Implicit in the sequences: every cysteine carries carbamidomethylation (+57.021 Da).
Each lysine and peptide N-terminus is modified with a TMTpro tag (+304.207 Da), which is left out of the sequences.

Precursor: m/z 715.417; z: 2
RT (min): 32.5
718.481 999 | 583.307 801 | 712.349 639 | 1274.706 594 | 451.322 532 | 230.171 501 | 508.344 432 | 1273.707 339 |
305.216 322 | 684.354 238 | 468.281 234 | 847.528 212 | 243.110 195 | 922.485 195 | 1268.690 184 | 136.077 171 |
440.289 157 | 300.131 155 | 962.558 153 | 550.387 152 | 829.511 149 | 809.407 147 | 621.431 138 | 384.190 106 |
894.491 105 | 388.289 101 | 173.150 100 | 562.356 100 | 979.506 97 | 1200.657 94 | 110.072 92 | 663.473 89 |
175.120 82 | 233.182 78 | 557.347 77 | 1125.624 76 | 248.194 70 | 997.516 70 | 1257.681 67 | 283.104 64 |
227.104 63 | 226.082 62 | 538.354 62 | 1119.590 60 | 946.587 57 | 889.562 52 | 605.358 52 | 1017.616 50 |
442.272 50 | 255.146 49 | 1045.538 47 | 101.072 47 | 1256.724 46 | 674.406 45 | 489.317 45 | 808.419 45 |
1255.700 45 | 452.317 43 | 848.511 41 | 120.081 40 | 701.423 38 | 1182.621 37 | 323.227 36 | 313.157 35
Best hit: YDEPLGK (prob. 0.99)
Mods: only the fixed ones; Matched intensity: 56%; Protein match: Tubulin-folding cofactor B (Tbcb, Q9D1E6); Order not fixed by the main ion series: none
Ions assigned:
451.322: y1
508.344: y2
621.431: y3
718.481: y4
847.528: y5
962.558: y6
468.281: b1
583.307: b2
712.349: b3
809.407: b4
922.485: b5
979.506: b6
829.511: y5-H2O
440.289: a1
684.354: a3
894.491: a5
227.104: int(EP)
136.077: immonium Y
305.216: whole tag

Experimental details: This sample is of Mus musculus origin. Sample details: material: medial prefrontal cortex. Protease for the digest: trypsin. What were the spectra measured on? Orbitrap Fusion Lumos.